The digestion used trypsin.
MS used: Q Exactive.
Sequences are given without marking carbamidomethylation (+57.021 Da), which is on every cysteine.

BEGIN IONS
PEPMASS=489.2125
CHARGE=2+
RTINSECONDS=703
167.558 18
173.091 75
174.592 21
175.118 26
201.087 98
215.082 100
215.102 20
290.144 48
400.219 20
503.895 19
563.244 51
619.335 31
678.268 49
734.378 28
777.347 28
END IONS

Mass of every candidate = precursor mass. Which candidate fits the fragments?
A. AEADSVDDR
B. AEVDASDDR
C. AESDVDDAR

B, AEVDASDDR. Matching the b and y ions to the spectrum gives 4 for A, 6 for B and 3 for C.

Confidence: 99%
Peak labels: [(175.118, "y1"), (290.144, "y2"), (563.244, "y5"), (678.268, "y6"), (777.347, "y7"), (201.087, "b2"), (173.091, "a2"), (215.102, "internal-VD")]